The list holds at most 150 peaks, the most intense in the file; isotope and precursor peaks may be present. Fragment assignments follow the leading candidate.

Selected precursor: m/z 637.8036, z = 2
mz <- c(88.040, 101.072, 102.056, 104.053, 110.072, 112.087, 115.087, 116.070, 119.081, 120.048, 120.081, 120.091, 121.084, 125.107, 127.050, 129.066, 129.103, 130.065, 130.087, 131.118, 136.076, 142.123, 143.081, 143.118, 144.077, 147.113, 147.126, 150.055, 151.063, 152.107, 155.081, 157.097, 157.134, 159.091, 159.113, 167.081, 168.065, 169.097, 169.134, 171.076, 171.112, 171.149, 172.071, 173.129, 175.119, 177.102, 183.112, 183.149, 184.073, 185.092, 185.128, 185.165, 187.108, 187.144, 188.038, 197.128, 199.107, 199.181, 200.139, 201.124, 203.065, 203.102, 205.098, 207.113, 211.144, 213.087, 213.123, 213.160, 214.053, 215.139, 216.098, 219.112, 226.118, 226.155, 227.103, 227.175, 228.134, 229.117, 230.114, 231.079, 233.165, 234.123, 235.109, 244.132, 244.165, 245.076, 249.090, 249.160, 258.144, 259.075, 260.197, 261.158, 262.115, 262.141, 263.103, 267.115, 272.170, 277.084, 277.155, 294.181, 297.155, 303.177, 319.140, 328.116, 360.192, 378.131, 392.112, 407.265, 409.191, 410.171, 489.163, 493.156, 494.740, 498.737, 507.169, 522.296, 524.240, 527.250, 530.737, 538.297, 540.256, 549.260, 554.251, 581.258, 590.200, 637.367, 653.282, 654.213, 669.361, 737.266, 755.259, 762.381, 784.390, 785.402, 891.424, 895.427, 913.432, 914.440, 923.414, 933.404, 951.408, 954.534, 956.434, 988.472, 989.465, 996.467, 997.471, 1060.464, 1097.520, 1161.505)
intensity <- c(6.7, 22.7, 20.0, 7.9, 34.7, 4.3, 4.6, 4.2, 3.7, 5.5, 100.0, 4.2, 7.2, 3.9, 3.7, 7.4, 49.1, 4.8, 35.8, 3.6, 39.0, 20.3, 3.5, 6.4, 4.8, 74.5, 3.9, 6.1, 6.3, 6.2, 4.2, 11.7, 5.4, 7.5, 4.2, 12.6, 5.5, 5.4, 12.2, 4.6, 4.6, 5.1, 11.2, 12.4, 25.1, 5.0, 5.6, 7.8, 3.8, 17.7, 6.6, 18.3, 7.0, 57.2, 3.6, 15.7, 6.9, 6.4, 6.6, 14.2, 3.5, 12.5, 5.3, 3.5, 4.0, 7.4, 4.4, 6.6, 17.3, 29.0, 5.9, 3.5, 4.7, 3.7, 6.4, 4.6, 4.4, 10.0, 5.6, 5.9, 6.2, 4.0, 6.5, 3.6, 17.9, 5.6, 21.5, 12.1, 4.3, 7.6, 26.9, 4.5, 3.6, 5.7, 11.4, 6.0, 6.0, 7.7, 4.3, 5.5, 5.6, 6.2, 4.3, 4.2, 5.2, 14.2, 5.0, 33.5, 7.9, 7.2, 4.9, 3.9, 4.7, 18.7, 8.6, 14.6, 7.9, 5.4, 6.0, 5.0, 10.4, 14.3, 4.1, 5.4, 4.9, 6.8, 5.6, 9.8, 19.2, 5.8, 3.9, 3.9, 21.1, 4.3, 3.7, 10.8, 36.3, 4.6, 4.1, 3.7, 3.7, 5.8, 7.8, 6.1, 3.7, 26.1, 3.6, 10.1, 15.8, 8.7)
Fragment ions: 147.11 y1 +K; 260.20 y2 +L; 407.27 y3 +F; 522.30 y4 +D; 669.36 y5 +F; 784.39 y6 +D; 913.43 y7 +E; 1060.46 y8 +M(ox); 530.74 y8++; 1161.51 y9 +T; 581.26 y9++; 215.14 b2 +IT; 129.10 y1-H2O; 130.09 y1-NH3; 895.43 y7-H2O; 996.47 y8-CH4SO; 498.74 y8-CH4SO++; 1097.52 y9-CH4SO; 549.26 y9-CH4SO++; 197.13 b2-H2O; 951.41 b8-CH4SO; 187.14 a2; 378.13 int TM(ox)E; 392.11 int M(ox)ED; 410.17 int FDF; 507.17 int EDFD; 88.04 imm. D; 102.06 imm. E; 104.05 imm. M; 120.08 imm. F; 121.08 imm. F isotope; 914.44 y7 isotope; 997.47 y8-CH4SO isotope
Leading candidate: ITM(ox)EDFDFLK (near certain)
Modifications: oxidation on M3; Theoretical neutral mass: 1273.5900 Da; Precursor error: +2.0 ppm; Explained intensity: 45%; Cleavages seen: 9 of 9; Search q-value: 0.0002; Measured neutral mass: 1273.593 Da; Order not shown by the fragments: none

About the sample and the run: Species in the dataset: Caenorhabditis elegans and Homo sapiens. The sample was digested using trypsin. Instrument: Q Exactive HF (fragmentation by HCD).